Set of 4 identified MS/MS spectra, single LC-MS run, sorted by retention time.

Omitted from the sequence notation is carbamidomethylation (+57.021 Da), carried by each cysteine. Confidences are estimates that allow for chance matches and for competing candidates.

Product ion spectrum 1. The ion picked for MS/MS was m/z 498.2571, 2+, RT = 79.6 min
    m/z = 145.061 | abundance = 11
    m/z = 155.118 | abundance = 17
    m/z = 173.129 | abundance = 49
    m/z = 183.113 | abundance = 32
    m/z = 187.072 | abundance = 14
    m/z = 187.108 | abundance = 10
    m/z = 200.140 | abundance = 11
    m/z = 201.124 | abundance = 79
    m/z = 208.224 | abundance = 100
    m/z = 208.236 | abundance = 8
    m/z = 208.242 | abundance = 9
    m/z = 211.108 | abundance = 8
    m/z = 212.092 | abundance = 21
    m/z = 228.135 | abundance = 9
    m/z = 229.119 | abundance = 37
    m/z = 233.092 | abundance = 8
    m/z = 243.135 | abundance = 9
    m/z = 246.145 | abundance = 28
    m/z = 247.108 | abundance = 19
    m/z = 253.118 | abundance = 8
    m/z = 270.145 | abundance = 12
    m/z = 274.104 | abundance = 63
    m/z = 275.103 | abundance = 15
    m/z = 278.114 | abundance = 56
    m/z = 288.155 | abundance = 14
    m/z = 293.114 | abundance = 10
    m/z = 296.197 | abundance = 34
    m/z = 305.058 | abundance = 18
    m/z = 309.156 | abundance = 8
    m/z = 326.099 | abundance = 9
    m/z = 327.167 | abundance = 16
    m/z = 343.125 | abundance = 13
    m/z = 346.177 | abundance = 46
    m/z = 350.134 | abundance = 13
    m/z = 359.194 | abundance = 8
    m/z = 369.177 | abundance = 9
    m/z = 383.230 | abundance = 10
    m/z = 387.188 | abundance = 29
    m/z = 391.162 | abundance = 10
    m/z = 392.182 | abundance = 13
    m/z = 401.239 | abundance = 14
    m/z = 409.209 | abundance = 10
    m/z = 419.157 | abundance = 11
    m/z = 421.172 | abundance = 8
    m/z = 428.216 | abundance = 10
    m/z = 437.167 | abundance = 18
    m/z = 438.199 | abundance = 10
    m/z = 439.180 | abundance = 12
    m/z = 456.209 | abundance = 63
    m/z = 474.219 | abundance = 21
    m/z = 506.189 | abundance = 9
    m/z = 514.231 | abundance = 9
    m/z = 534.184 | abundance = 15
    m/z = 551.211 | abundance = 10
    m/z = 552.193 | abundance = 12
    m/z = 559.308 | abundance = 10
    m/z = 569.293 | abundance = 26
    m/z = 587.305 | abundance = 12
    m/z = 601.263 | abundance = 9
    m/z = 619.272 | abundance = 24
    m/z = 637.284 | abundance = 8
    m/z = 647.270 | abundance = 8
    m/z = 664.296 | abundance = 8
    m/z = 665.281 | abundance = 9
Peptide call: LSISGEYNL
Match confidence: 98%
Calculated monoisotopic mass: 994.4971 Da
Matched intensity: 43%
Bonds covered: 4 of 8
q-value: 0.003
Measured neutral mass: 994.500 Da
Order taken from the database: L1-S2, I3-S4, G5-E6, N8-L9
Peak annotations:
    m/z = 145.061 | abundance = 11 | id = ?
    m/z = 155.118 | abundance = 17 | id = ?
    m/z = 173.129 | abundance = 49 | id = a2
    m/z = 183.113 | abundance = 32 | id = b2-H2O
    m/z = 187.072 | abundance = 14 | id = ?
    m/z = 187.108 | abundance = 10 | id = ?
    m/z = 200.140 | abundance = 11 | id = ?
    m/z = 201.124 | abundance = 79 | id = b2
    m/z = 208.224 | abundance = 100 | id = ?
    m/z = 208.236 | abundance = 8 | id = ?
    m/z = 208.242 | abundance = 9 | id = ?
    m/z = 211.108 | abundance = 8 | id = ?
    m/z = 212.092 | abundance = 21 | id = ?
    m/z = 228.135 | abundance = 9 | id = y2-H2O
    m/z = 229.119 | abundance = 37 | id = y2-NH3
    m/z = 233.092 | abundance = 8 | id = ?
    m/z = 243.135 | abundance = 9 | id = ?
    m/z = 246.145 | abundance = 28 | id = y2
    m/z = 247.108 | abundance = 19 | id = ?
    m/z = 253.118 | abundance = 8 | id = ?
    m/z = 270.145 | abundance = 12 | id = internal SIS-H2O
    m/z = 274.104 | abundance = 63 | id = internal SGE
    m/z = 275.103 | abundance = 15 | id = ?
    m/z = 278.114 | abundance = 56 | id = ?
    m/z = 288.155 | abundance = 14 | id = internal SIS
    m/z = 293.114 | abundance = 10 | id = ?
    m/z = 296.197 | abundance = 34 | id = b3-H2O
    m/z = 305.058 | abundance = 18 | id = ?
    m/z = 309.156 | abundance = 8 | id = ?
    m/z = 326.099 | abundance = 9 | id = ?
    m/z = 327.167 | abundance = 16 | id = ?
    m/z = 343.125 | abundance = 13 | id = ?
    m/z = 346.177 | abundance = 46 | id = ?
    m/z = 350.134 | abundance = 13 | id = internal GEY
    m/z = 359.194 | abundance = 8 | id = ?
    m/z = 369.177 | abundance = 9 | id = ?
    m/z = 383.230 | abundance = 10 | id = b4-H2O
    m/z = 387.188 | abundance = 29 | id = internal ISGE
    m/z = 391.162 | abundance = 10 | id = ?
    m/z = 392.182 | abundance = 13 | id = y3-NH3
    m/z = 401.239 | abundance = 14 | id = b4
    m/z = 409.209 | abundance = 10 | id = y3
    m/z = 419.157 | abundance = 11 | id = ?
    m/z = 421.172 | abundance = 8 | id = ?
    m/z = 428.216 | abundance = 10 | id = ?
    m/z = 437.167 | abundance = 18 | id = internal SGEY
    m/z = 438.199 | abundance = 10 | id = ?
    m/z = 439.180 | abundance = 12 | id = ?
    m/z = 456.209 | abundance = 63 | id = ?
    m/z = 474.219 | abundance = 21 | id = ?
    m/z = 506.189 | abundance = 9 | id = ?
    m/z = 514.231 | abundance = 9 | id = ?
    m/z = 534.184 | abundance = 15 | id = ?
    m/z = 551.211 | abundance = 10 | id = ?
    m/z = 552.193 | abundance = 12 | id = ?
    m/z = 559.308 | abundance = 10 | id = a6
    m/z = 569.293 | abundance = 26 | id = b6-H2O
    m/z = 587.305 | abundance = 12 | id = b6
    m/z = 601.263 | abundance = 9 | id = ?
    m/z = 619.272 | abundance = 24 | id = ?
    m/z = 637.284 | abundance = 8 | id = ?
    m/z = 647.270 | abundance = 8 | id = ?
    m/z = 664.296 | abundance = 8 | id = y6-H2O
    m/z = 665.281 | abundance = 9 | id = y6-NH3

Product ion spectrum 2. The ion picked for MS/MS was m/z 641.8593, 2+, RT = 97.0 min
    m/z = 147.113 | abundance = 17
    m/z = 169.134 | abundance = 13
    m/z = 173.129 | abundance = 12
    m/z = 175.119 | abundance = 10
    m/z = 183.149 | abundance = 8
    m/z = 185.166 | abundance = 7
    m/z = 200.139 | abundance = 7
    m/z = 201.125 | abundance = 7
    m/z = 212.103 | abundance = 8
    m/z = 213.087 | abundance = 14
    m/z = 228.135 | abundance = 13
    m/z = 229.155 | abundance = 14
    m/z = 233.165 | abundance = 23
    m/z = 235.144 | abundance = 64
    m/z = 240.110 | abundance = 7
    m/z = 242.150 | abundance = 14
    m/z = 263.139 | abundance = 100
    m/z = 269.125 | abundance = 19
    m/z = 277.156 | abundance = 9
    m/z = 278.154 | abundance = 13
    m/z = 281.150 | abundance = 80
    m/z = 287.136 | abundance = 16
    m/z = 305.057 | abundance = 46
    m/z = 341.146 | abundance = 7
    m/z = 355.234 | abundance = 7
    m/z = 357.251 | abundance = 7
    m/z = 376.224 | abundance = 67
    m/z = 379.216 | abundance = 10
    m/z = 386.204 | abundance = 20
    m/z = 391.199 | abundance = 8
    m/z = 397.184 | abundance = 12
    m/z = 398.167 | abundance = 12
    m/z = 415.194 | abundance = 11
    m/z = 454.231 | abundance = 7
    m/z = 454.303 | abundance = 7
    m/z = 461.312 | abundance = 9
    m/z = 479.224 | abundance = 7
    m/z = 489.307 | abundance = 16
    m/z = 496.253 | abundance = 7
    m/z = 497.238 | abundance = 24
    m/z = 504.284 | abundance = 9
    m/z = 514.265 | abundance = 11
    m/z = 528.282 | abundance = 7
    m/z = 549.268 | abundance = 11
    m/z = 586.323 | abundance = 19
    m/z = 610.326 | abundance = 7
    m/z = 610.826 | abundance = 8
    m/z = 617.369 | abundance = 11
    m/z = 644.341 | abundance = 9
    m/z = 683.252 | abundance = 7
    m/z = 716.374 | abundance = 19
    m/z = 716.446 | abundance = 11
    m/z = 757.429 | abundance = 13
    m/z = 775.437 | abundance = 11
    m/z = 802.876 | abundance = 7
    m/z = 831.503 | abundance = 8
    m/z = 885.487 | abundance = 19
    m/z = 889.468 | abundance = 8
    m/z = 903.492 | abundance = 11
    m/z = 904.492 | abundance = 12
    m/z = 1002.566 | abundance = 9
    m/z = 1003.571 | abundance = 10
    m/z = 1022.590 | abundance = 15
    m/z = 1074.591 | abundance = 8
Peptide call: VYLIQGTQVYV
Match confidence: 99%
Calculated monoisotopic mass: 1281.6969 Da
Matched intensity: 55%
Bonds covered: 7 of 10
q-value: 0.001
Measured neutral mass: 1281.704 Da
Order taken from the database: V1-Y2, G6-T7, Y10-V11
Peak annotations:
    m/z = 147.113 | abundance = 17 | id = ?
    m/z = 169.134 | abundance = 13 | id = ?
    m/z = 173.129 | abundance = 12 | id = ?
    m/z = 175.119 | abundance = 10 | id = ?
    m/z = 183.149 | abundance = 8 | id = ?
    m/z = 185.166 | abundance = 7 | id = ?
    m/z = 200.139 | abundance = 7 | id = internal QV-CO
    m/z = 201.125 | abundance = 7 | id = ?
    m/z = 212.103 | abundance = 8 | id = ?
    m/z = 213.087 | abundance = 14 | id = ?
    m/z = 228.135 | abundance = 13 | id = internal QV
    m/z = 229.155 | abundance = 14 | id = ?
    m/z = 233.165 | abundance = 23 | id = ?
    m/z = 235.144 | abundance = 64 | id = a2
    m/z = 240.110 | abundance = 7 | id = ?
    m/z = 242.150 | abundance = 14 | id = internal IQ
    m/z = 263.139 | abundance = 100 | id = b2
    m/z = 269.125 | abundance = 19 | id = internal QGT-H2O
    m/z = 277.156 | abundance = 9 | id = internal YL
    m/z = 278.154 | abundance = 13 | id = ?
    m/z = 281.150 | abundance = 80 | id = y2
    m/z = 287.136 | abundance = 16 | id = internal QGT
    m/z = 305.057 | abundance = 46 | id = ?
    m/z = 341.146 | abundance = 7 | id = ?
    m/z = 355.234 | abundance = 7 | id = internal LIQ
    m/z = 357.251 | abundance = 7 | id = ?
    m/z = 376.224 | abundance = 67 | id = b3
    m/z = 379.216 | abundance = 10 | id = ?
    m/z = 386.204 | abundance = 20 | id = internal GTQV
    m/z = 391.199 | abundance = 8 | id = internal QVY
    m/z = 397.184 | abundance = 12 | id = ?
    m/z = 398.167 | abundance = 12 | id = ?
    m/z = 415.194 | abundance = 11 | id = internal QGTQ
    m/z = 454.231 | abundance = 7 | id = ?
    m/z = 454.303 | abundance = 7 | id = ?
    m/z = 461.312 | abundance = 9 | id = a4
    m/z = 479.224 | abundance = 7 | id = ?
    m/z = 489.307 | abundance = 16 | id = b4
    m/z = 496.253 | abundance = 7 | id = ?
    m/z = 497.238 | abundance = 24 | id = ?
    m/z = 504.284 | abundance = 9 | id = ?
    m/z = 514.265 | abundance = 11 | id = ?
    m/z = 528.282 | abundance = 7 | id = ?
    m/z = 549.268 | abundance = 11 | id = ?
    m/z = 586.323 | abundance = 19 | id = ?
    m/z = 610.326 | abundance = 7 | id = ?
    m/z = 610.826 | abundance = 8 | id = ?
    m/z = 617.369 | abundance = 11 | id = b5
    m/z = 644.341 | abundance = 9 | id = ?
    m/z = 683.252 | abundance = 7 | id = ?
    m/z = 716.374 | abundance = 19 | id = ?
    m/z = 716.446 | abundance = 11 | id = ?
    m/z = 757.429 | abundance = 13 | id = b7-H2O
    m/z = 775.437 | abundance = 11 | id = b7
    m/z = 802.876 | abundance = 7 | id = ?
    m/z = 831.503 | abundance = 8 | id = ?
    m/z = 885.487 | abundance = 19 | id = b8-H2O
    m/z = 889.468 | abundance = 8 | id = ?
    m/z = 903.492 | abundance = 11 | id = b8
    m/z = 904.492 | abundance = 12 | id = b8 iso1
    m/z = 1002.566 | abundance = 9 | id = b9
    m/z = 1003.571 | abundance = 10 | id = b9 iso1
    m/z = 1022.590 | abundance = 15 | id = ?
    m/z = 1074.591 | abundance = 8 | id = ?

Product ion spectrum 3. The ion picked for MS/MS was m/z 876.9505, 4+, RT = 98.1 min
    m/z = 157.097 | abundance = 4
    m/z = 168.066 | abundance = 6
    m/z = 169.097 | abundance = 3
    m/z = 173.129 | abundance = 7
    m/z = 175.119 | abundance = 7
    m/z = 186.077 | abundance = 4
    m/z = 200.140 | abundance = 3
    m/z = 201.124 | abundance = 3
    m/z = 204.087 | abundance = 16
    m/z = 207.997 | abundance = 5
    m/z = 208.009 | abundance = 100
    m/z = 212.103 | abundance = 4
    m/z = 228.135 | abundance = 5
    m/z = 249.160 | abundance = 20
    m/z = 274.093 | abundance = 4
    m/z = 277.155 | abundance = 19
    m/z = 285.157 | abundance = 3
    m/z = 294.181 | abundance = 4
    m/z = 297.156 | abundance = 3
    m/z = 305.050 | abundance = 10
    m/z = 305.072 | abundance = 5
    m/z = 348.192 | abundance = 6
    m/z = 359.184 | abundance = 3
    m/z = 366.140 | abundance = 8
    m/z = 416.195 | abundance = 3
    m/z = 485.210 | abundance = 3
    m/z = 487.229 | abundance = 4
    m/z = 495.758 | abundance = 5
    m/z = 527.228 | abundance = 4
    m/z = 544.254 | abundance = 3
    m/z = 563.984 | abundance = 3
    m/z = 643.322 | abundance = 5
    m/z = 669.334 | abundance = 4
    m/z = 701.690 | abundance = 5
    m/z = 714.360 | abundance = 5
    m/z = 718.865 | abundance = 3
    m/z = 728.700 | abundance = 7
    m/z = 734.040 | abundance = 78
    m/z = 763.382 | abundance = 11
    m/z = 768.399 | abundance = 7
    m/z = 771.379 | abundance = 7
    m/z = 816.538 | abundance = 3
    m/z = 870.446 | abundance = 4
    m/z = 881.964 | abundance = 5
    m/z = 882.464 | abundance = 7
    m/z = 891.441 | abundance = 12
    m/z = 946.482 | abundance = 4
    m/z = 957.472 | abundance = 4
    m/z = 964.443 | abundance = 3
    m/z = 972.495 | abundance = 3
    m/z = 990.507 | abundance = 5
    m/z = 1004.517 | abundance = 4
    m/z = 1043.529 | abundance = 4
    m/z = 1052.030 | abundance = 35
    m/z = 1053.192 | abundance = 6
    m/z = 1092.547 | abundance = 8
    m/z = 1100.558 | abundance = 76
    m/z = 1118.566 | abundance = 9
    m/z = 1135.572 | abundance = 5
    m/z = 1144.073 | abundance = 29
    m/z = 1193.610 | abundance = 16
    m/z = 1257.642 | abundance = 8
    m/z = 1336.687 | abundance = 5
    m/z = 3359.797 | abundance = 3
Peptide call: YLAPNGFAGVQVSPPNENIVVHSPSRPWWER as its M+1 isotope
Match confidence: 99%
Calculated monoisotopic mass: 3502.7535 Da
Matched intensity: 60%
Bonds covered: 15 of 30
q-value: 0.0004
Measured neutral mass: 3503.773 Da (M+1 peak)
Order taken from the database: Y1-L2, P4-F7, A8-G9, P15-N16, N18-I19, H22-E30
Peak annotations:
    m/z = 157.097 | abundance = 4 | id = internal GV
    m/z = 168.066 | abundance = 6 | id = ?
    m/z = 169.097 | abundance = 3 | id = internal AP
    m/z = 173.129 | abundance = 7 | id = ?
    m/z = 175.119 | abundance = 7 | id = y1
    m/z = 186.077 | abundance = 4 | id = ?
    m/z = 200.140 | abundance = 3 | id = internal VQ-CO
    m/z = 201.124 | abundance = 3 | id = ?
    m/z = 204.087 | abundance = 16 | id = ?
    m/z = 207.997 | abundance = 5 | id = ?
    m/z = 208.009 | abundance = 100 | id = ?
    m/z = 212.103 | abundance = 4 | id = internal PN
    m/z = 228.135 | abundance = 5 | id = internal VQ
    m/z = 249.160 | abundance = 20 | id = a2
    m/z = 274.093 | abundance = 4 | id = ?
    m/z = 277.155 | abundance = 19 | id = b2
    m/z = 285.157 | abundance = 3 | id = internal GVQ
    m/z = 294.181 | abundance = 4 | id = ?
    m/z = 297.156 | abundance = 3 | id = ?
    m/z = 305.050 | abundance = 10 | id = ?
    m/z = 305.072 | abundance = 5 | id = ?
    m/z = 348.192 | abundance = 6 | id = b3
    m/z = 359.184 | abundance = 3 | id = ?
    m/z = 366.140 | abundance = 8 | id = ?
    m/z = 416.195 | abundance = 3 | id = internal PNGF
    m/z = 485.210 | abundance = 3 | id = ?
    m/z = 487.229 | abundance = 4 | id = internal PNGFA
    m/z = 495.758 | abundance = 5 | id = ?
    m/z = 527.228 | abundance = 4 | id = ?
    m/z = 544.254 | abundance = 3 | id = internal PNGFAG
    m/z = 563.984 | abundance = 3 | id = ?
    m/z = 643.322 | abundance = 5 | id = ?
    m/z = 669.334 | abundance = 4 | id = y10^2
    m/z = 701.690 | abundance = 5 | id = y17^3
    m/z = 714.360 | abundance = 5 | id = ?
    m/z = 718.865 | abundance = 3 | id = y11^2
    m/z = 728.700 | abundance = 7 | id = ?
    m/z = 734.040 | abundance = 78 | id = y18^3
    m/z = 763.382 | abundance = 11 | id = b7
    m/z = 768.399 | abundance = 7 | id = y12^2
    m/z = 771.379 | abundance = 7 | id = ?
    m/z = 816.538 | abundance = 3 | id = ?
    m/z = 870.446 | abundance = 4 | id = ?
    m/z = 881.964 | abundance = 5 | id = y14^2
    m/z = 882.464 | abundance = 7 | id = y14^2 iso1
    m/z = 891.441 | abundance = 12 | id = b9
    m/z = 946.482 | abundance = 4 | id = y15^2
    m/z = 957.472 | abundance = 4 | id = ?
    m/z = 964.443 | abundance = 3 | id = ?
    m/z = 972.495 | abundance = 3 | id = b10-H2O
    m/z = 990.507 | abundance = 5 | id = b10
    m/z = 1004.517 | abundance = 4 | id = ?
    m/z = 1043.529 | abundance = 4 | id = ?
    m/z = 1052.030 | abundance = 35 | id = y17^2
    m/z = 1053.192 | abundance = 6 | id = ?
    m/z = 1092.547 | abundance = 8 | id = ?
    m/z = 1100.558 | abundance = 76 | id = y18^2
    m/z = 1118.566 | abundance = 9 | id = b11
    m/z = 1135.572 | abundance = 5 | id = ?
    m/z = 1144.073 | abundance = 29 | id = y19^2
    m/z = 1193.610 | abundance = 16 | id = y20^2
    m/z = 1257.642 | abundance = 8 | id = y21^2
    m/z = 1336.687 | abundance = 5 | id = ?
    m/z = 3359.797 | abundance = 3 | id = ?

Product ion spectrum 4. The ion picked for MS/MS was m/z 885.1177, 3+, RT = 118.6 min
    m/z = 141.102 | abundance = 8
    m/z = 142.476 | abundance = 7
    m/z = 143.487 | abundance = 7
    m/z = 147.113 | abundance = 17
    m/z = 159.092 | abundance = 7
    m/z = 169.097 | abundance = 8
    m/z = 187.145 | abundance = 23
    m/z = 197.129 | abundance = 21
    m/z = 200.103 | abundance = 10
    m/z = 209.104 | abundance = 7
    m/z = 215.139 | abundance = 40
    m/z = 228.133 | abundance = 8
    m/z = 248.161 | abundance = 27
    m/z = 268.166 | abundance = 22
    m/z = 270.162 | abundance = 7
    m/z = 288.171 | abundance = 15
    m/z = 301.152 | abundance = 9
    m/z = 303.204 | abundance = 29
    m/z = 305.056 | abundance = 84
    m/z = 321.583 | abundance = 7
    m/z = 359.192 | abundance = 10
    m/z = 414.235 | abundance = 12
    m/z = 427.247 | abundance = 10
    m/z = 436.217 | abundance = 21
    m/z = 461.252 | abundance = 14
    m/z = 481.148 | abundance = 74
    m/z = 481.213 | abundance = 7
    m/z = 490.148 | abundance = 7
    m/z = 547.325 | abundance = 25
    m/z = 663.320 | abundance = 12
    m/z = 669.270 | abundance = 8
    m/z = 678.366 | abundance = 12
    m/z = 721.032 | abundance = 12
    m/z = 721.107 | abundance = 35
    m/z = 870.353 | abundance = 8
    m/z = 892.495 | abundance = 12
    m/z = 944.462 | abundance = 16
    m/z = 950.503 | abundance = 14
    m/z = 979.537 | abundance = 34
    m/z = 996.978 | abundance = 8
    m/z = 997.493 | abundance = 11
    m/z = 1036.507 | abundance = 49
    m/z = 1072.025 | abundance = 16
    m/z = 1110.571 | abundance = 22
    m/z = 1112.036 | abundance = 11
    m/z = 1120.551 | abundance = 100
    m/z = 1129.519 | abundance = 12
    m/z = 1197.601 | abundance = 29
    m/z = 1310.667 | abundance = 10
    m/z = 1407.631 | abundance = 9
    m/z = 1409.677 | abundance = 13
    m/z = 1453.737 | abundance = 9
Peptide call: LTAQPAPSPEDLTLSMSTIMWLTK + a sodium ion in place of a proton (+21.982 Da) (site open)
Match confidence: 90%
Measured neutral mass: 2652.331 Da
Peak annotations:
    m/z = 141.102 | abundance = 8 | id = internal PA-CO
    m/z = 142.476 | abundance = 7 | id = ?
    m/z = 143.487 | abundance = 7 | id = ?
    m/z = 147.113 | abundance = 17 | id = y1
    m/z = 159.092 | abundance = 7 | id = immonium W
    m/z = 169.097 | abundance = 8 | id = internal PA
    m/z = 187.145 | abundance = 23 | id = a2
    m/z = 197.129 | abundance = 21 | id = b2-H2O
    m/z = 200.103 | abundance = 10 | id = internal AQ
    m/z = 209.104 | abundance = 7 | id = ?
    m/z = 215.139 | abundance = 40 | id = b2
    m/z = 228.133 | abundance = 8 | id = ?
    m/z = 248.161 | abundance = 27 | id = y2
    m/z = 268.166 | abundance = 22 | id = b3-H2O
    m/z = 270.162 | abundance = 7 | id = ?
    m/z = 288.171 | abundance = 15 | id = ?
    m/z = 301.152 | abundance = 9 | id = internal TAQ
    m/z = 303.204 | abundance = 29 | id = ?
    m/z = 305.056 | abundance = 84 | id = ?
    m/z = 321.583 | abundance = 7 | id = ?
    m/z = 359.192 | abundance = 10 | id = ?
    m/z = 414.235 | abundance = 12 | id = b4
    m/z = 427.247 | abundance = 10 | id = ?
    m/z = 436.217 | abundance = 21 | id = ?
    m/z = 461.252 | abundance = 14 | id = ?
    m/z = 481.148 | abundance = 74 | id = ?
    m/z = 481.213 | abundance = 7 | id = ?
    m/z = 490.148 | abundance = 7 | id = ?
    m/z = 547.325 | abundance = 25 | id = y4
    m/z = 663.320 | abundance = 12 | id = ?
    m/z = 669.270 | abundance = 8 | id = ?
    m/z = 678.366 | abundance = 12 | id = y5
    m/z = 721.032 | abundance = 12 | id = ?
    m/z = 721.107 | abundance = 35 | id = ?
    m/z = 870.353 | abundance = 8 | id = ?
    m/z = 892.495 | abundance = 12 | id = y7
    m/z = 944.462 | abundance = 16 | id = y16^2
    m/z = 950.503 | abundance = 14 | id = ?
    m/z = 979.537 | abundance = 34 | id = y8
    m/z = 996.978 | abundance = 8 | id = ?
    m/z = 997.493 | abundance = 11 | id = ?
    m/z = 1036.507 | abundance = 49 | id = y18^2
    m/z = 1072.025 | abundance = 16 | id = y19^2
    m/z = 1110.571 | abundance = 22 | id = y9
    m/z = 1112.036 | abundance = 11 | id = y20-NH3^2
    m/z = 1120.551 | abundance = 100 | id = y20^2
    m/z = 1129.519 | abundance = 12 | id = b11
    m/z = 1197.601 | abundance = 29 | id = y10
    m/z = 1310.667 | abundance = 10 | id = ?
    m/z = 1407.631 | abundance = 9 | id = ?
    m/z = 1409.677 | abundance = 13 | id = ?
    m/z = 1453.737 | abundance = 9 | id = ?

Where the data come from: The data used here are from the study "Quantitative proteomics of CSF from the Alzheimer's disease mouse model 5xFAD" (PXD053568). The sample was taken from Mus musculus. Protease: trypsin. Tandem mass spectra were obtained on Q Exactive HF by means of HCD fragmentation.